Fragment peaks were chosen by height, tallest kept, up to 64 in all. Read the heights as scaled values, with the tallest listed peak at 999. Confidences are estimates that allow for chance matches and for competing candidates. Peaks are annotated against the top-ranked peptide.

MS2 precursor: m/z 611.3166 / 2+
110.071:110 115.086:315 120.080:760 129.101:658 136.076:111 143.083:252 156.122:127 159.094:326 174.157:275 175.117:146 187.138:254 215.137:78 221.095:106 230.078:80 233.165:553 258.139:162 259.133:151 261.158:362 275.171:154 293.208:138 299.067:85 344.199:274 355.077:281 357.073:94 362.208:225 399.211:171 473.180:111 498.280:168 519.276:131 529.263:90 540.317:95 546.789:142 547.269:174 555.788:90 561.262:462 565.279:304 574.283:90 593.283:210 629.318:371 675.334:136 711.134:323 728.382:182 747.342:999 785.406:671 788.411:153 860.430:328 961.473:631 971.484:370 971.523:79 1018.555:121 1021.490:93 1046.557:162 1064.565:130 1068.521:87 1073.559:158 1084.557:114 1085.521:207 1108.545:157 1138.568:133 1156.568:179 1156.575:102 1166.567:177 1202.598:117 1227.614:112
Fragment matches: 120.080 [immonium F], 129.101 [y_1-H2O], 159.094 [immonium W], 233.165 [a_2], 261.158 [b_2], 275.171 [y_2], 344.199 [b_3-H2O], 362.208 [b_3], 473.180 [int. WGND], 561.262 [y_5], 747.342 [y_6], 860.430 [y_7], 961.473 [y_8], 1108.545 [y_9]
Hits: {"IFTIWGNDQK": "99%"}
Mods: none
Formula: C57H84N14O16
Calculated monoisotopic mass: 1220.6190 Da
Matched intensity: 41%
Backbone bonds with an ion: 6 of 9
Order not shown by the fragments: G6-D8, Q9-K10
Another precursor seems to contribute: AANDSFAANWGVMVSHR [z=3] - 175.117 [y_1], 399.211 [y_3], 498.280 [y_4], 629.318 [y_5], 728.382 [y_6], 785.406 [y_7], 971.484 [y_8], 1156.568 [y_10]

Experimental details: Protease for the digest: trypsin.